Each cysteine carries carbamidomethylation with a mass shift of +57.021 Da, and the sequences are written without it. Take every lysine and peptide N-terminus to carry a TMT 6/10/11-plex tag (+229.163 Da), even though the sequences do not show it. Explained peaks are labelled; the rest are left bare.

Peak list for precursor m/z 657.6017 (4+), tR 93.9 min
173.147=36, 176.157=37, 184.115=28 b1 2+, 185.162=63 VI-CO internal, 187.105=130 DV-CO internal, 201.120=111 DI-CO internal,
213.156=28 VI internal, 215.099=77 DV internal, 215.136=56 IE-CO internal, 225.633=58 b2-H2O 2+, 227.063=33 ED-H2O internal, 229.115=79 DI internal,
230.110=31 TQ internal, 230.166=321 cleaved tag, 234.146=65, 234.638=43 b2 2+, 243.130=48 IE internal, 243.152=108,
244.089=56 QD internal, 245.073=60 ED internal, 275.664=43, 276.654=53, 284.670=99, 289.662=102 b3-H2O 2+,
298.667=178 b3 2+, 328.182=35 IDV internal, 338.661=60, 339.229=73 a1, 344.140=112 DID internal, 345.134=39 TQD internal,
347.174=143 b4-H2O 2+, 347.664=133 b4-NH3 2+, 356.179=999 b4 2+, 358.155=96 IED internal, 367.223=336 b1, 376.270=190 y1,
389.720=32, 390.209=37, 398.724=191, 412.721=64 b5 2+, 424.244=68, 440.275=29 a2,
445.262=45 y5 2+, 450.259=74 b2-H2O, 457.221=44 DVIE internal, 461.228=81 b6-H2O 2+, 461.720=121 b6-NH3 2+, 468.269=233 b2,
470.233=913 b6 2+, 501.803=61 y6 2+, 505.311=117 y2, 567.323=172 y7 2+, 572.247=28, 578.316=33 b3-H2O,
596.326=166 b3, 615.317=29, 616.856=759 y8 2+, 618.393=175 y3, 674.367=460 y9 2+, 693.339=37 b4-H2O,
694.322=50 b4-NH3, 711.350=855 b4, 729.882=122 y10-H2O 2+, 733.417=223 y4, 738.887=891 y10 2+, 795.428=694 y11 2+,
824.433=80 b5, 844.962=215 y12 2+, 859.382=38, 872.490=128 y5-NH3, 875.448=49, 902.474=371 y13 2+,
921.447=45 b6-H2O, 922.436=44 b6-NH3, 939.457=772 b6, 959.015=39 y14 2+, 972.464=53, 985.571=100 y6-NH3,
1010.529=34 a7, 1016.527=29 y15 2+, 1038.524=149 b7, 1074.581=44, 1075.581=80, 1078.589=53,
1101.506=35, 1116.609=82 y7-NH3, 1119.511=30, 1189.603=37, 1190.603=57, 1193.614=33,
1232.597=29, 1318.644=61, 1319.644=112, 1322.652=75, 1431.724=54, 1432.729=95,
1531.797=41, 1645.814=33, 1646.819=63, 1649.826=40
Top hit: HTQDIDVIEDVMLRDLEK [very strong]
Theoretical neutral mass: 2626.4042 Da; Intensity explained: 86%; Organism: Mus musculus; Measured neutral mass: 2626.378 Da; Order not shown by the fragments: none

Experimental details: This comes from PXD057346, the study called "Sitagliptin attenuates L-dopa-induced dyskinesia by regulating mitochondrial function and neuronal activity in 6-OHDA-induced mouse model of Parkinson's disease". The sample was obtained from Mus musculus. Sample details: run type: fraction series; material: striatum; mixed conditions: vehicle + L-dopa and sitagliptin + L-dopa; fraction: fraction 11. Proteolysis: trypsin. The spectra come from Orbitrap Exploris 240, and fragmentation was by HCD.